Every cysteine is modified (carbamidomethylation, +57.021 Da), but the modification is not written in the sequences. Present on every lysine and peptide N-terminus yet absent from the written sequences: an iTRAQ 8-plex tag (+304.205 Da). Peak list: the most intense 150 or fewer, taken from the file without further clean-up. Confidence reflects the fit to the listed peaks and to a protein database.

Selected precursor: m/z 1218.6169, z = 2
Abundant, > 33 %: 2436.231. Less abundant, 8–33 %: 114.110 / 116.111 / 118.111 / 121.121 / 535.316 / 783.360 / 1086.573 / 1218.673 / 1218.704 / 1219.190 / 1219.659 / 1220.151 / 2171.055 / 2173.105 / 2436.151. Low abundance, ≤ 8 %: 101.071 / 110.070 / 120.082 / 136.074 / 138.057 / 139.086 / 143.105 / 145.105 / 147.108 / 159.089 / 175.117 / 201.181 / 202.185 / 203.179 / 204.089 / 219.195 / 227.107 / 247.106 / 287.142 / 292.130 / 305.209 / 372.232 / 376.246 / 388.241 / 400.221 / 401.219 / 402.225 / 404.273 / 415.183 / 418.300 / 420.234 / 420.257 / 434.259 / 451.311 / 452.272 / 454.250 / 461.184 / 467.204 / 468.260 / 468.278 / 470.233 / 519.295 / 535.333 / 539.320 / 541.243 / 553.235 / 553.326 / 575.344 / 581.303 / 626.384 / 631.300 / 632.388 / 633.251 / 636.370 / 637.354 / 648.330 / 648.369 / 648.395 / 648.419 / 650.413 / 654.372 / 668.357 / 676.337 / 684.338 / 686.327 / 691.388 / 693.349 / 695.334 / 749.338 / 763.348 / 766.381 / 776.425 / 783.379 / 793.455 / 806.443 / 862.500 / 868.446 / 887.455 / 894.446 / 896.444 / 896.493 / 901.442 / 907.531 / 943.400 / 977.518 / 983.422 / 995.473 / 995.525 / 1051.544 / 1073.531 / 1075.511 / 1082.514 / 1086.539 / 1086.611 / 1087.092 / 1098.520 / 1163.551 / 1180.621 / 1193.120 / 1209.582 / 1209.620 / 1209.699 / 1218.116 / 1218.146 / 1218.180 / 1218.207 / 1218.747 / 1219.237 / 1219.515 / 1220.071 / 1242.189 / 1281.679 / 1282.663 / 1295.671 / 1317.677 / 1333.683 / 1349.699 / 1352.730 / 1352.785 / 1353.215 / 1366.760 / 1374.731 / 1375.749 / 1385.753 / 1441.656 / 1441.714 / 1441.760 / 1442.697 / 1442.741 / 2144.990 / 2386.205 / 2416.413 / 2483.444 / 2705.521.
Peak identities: 175.117 y1 | 581.303 y5 | 695.334 y6 | 766.381 y7 | 894.446 y8 | 995.473 y9 | 1441.714 y13 | 468.278 b1 | 539.320 b2 | 668.357 b3 | 783.379 b4 | 995.525 b6 | 1441.760 b10 | 684.338 y12-NH3^2 | 977.518 b6-H2O | 1209.620 prec-H2O^2 | 2436.231 prec | 101.071 immonium Q | 136.074 immonium Y | 305.209 intact tag | 114.110 reporter ion | 116.111 reporter ion | 118.111 reporter ion | 121.121 reporter ion
Peptide: YAEDIVGELFTQANTFASR 90%
Modified residues: only the fixed ones | Elemental formula: C102[13C]7H166N27[15N]O35 | Theoretical neutral mass: 2435.2276 Da | Precursor mass error: -3.4 ppm | Intensity explained: 29% | From protein: Wiskott-Aldrich syndrome protein family member (WASF2, A0ABI8ANI2)

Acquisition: Organism of origin: Felis catus. Experimental condition: time: 7 days post-infection. The protein sample was treated with trypsin for digestion. Acquisition instrument: TripleTOF 5600.